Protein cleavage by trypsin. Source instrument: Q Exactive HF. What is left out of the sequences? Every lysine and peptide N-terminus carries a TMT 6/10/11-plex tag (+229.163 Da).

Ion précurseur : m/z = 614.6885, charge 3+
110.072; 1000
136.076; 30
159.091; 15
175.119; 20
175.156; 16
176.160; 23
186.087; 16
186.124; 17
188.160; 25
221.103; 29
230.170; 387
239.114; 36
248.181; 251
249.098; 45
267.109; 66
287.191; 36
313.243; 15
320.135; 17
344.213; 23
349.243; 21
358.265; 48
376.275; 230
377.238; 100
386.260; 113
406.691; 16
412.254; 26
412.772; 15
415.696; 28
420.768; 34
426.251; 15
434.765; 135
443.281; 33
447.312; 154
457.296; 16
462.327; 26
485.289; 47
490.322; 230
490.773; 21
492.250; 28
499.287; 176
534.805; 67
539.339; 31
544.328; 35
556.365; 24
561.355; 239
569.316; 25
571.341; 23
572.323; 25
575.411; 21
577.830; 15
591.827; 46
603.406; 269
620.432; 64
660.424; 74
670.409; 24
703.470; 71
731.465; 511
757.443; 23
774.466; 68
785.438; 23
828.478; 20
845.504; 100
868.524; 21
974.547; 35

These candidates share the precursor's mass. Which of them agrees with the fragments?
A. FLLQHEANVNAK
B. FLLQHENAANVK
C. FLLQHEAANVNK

Answer: A
Per candidate, the matched b and y ions number 16 for A, 12 for B and 12 for C.

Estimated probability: 0.99
Interpreted peaks: 110.072 (imm. H) | 731.465 (b4) | 230.170 (cleaved tag) | 603.406 (b3) | 561.355 (y3) | 490.322 (b2) | 376.275 (y1) | 499.287 (b6++) | 447.312 (y2) | 434.765 (b5++) | 845.504 (y6) | 377.238 (b1) | 660.424 (y4) | 703.470 (a4) | 774.466 (y5) | 534.805 (b7++) | 267.109 (int HE) | 358.265 (y1-H2O) | 591.827 (b8++) | 249.098 (int HE-H2O) | 239.114 (int HE-CO) | 544.328 (y3-NH3) | 974.547 (y7) | 462.327 (a2) | 757.443 (y5-NH3) | 575.411 (a3) | 349.243 (a1) | 490.773 (b6-NH3++) | 868.524 (b5) | 828.478 (y6-NH3) | 186.087 (int AN) | 426.251 (b5-NH3++)